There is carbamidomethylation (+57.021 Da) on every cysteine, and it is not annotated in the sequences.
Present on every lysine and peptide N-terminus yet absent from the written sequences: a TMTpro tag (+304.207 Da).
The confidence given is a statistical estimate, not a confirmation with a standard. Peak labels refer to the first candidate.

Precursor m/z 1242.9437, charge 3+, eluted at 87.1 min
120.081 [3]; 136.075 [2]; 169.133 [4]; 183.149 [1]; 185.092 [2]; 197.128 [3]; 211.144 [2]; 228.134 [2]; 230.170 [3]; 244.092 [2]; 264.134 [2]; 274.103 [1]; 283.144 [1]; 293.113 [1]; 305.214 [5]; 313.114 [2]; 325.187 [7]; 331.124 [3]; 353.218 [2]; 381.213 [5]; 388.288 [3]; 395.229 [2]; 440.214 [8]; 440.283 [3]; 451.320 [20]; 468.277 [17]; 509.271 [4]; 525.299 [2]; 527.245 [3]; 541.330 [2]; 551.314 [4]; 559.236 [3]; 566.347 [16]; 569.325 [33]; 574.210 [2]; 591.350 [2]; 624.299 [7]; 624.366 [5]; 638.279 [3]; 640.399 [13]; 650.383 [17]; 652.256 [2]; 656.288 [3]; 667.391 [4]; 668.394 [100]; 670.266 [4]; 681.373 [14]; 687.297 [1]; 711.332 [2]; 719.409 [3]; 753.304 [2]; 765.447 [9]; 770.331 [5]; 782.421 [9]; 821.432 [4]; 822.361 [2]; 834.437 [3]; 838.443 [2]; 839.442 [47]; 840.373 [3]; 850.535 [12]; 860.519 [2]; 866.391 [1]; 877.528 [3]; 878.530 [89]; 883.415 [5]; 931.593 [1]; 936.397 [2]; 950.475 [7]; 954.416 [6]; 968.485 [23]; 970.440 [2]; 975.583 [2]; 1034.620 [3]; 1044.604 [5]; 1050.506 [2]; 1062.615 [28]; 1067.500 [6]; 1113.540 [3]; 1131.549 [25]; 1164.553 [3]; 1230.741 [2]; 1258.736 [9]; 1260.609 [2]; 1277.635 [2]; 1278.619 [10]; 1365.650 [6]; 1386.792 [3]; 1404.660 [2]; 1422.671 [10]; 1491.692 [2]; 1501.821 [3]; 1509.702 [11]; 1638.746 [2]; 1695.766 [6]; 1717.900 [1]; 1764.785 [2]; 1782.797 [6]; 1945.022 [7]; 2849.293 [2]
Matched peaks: {"y1 +K": 451.320, "y2 +D": 566.347, "y3 +D": 681.373, "y4 +T": 782.421, "y5 +G": 839.442, "y6 +E": 968.485, "y7 +Y": 1131.549, "y8 +F": 1278.619, "y9 +S": 1365.650, "y10 +G": 1422.671, "y11 +S": 1509.702, "y12 +E": 1638.746, "y13 +G": 1695.766, "y14 +S": 1782.797, "y24": 2849.293, "b1 +Y": 468.277, "b2 +T": 569.325, "b3 +V": 668.394, "b4 +P": 765.447, "b5 +L": 878.530, "b6 +P": 975.583, "b7 +S": 1062.615, "b9 +PV": 1258.736, "b10 +Q": 1386.792, "b11 +D": 1501.821, "b13 +SE": 1717.900, "b15 +NL": 1945.022, "y5-H2O": 821.432, "y6-H2O": 950.475, "y7-H2O": 1113.540, "y8-H2O": 1260.609, "y10-H2O": 1404.660, "y11-H2O": 1491.692, "y14-H2O": 1764.785, "b2-H2O": 551.314, "b3-H2O": 650.383, "b5-H2O": 860.519, "b7-H2O": 1044.604, "a1": 440.283, "a2": 541.330, "a3": 640.399, "a5": 850.535, "a7": 1034.620, "a9": 1230.741, "VP-CO internal": 169.133, "PL-CO internal": 183.149, "PS internal": 185.092, "VP internal": 197.128, "PL internal": 211.144, "VQ internal": 228.134, "QD internal": 244.092, "SGE internal": 274.103, "YE internal": 293.113, "QDS-H2O internal": 313.114, "PVQ internal": 325.187, "QDS internal": 331.124, "PSPV internal": 381.213, "PLPS internal": 395.229, "PVQD internal": 440.214, "PSPVQ internal": 509.271, "PVQDS internal": 527.245, "PLPSPV internal": 591.350, "PSPVQD internal": 624.299, "PVQDSE internal": 656.288, "imm(F)": 120.081, "imm(Y)": 136.075, "tag ion": 305.214}
Leading candidate: YTVPLPSPVQDSENLSGESGSFYEGTDDK
How sure: very high, 99%
Alternatives: none in contention
PTMs: only the fixed ones | Elemental formula: C151[13C]14H250N34[15N]4O59 | Precursor mass error: +0.3 ppm | Share of listed intensity explained: 88% | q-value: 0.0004 | Taxon: Rattus norvegicus | Observed mass: 3725.809 Da | Residues whose order the peaks leave open: P8-V9, S12-E13, N14-L15

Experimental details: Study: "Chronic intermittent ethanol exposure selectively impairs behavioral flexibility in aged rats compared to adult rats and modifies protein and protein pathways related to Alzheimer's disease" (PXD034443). The sample was sourced from Rattus norvegicus. Sample conditions: material: hippocampus; time: young adult (8 weeks old at start); tmt mix: ethanol gavage and water gavage rats; fraction: 19. The protein sample was treated with trypsin for digestion. Spectrometer: Q Exactive HF.